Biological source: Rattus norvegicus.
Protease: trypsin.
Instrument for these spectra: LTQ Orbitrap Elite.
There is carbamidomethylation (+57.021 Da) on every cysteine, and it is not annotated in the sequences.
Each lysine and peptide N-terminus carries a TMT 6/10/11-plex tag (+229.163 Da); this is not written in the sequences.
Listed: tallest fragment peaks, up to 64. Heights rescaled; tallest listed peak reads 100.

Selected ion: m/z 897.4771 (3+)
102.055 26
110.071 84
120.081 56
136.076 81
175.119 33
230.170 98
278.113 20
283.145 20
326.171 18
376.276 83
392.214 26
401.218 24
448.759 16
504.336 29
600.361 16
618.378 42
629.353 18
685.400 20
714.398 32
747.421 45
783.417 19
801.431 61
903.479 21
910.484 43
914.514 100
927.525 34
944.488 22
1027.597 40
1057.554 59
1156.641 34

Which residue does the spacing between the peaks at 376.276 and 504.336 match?
That is a gap of 128.060, so it matches glutamine (Q) (residue mass 128.059).

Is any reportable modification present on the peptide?
Negative.

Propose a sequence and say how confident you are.
EQLNSLLETYNVFYENQK - 0.99

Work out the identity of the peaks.
914.514 -> b6, 230.170 -> tag ion, 376.276 -> y1, 136.076 -> immonium Y, 801.431 -> b5, 1057.554 -> y6, 120.081 -> immonium F, 747.421 -> y4, 910.484 -> y5, 618.378 -> y3, 1027.597 -> b7, 1156.641 -> b8, 714.398 -> b4, 504.336 -> y2, 102.055 -> immonium E, 278.113 -> internal-YN, 783.417 -> b5-H2O, 600.361 -> b3

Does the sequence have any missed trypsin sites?
None present.

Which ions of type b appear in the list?
b3, b4, b5, b6, b7 and b8.

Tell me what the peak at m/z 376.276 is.
The ion y1 accounts for m/z 376.276: the last residue (K), charge 1+.